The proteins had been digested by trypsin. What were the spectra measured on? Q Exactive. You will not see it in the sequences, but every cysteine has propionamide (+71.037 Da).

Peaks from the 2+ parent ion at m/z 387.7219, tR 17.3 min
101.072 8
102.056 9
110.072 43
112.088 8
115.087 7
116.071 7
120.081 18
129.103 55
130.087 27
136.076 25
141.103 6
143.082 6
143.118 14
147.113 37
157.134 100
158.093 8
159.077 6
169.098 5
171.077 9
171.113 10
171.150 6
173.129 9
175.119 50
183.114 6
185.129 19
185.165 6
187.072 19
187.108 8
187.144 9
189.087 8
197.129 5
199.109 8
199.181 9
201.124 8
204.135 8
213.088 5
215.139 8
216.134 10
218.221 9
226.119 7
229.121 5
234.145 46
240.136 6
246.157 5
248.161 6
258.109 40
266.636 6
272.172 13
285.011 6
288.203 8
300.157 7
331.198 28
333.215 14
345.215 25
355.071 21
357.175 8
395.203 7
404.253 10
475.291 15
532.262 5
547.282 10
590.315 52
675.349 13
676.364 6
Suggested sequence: ALDAAVSK (confidence 0.99)
PTMs: none | Elemental formula: C33H59N9O12 | Mass error: +1.2 ppm | Bonds covered: 6 of 7 | Precursor neutral mass: 773.429 Da | Termini: one end was not made by the enzyme
Fragment ions:
  129.103 y1-H2O
  130.087 y1-NH3
  147.113 y1
  157.134 a2
  185.129 b2
  216.134 y2-H2O
  234.145 y2
  258.109 DAA internal
  300.157 b3
  333.215 y3
  357.175 DAAV internal
  404.253 y4
  475.291 y5
  590.315 y6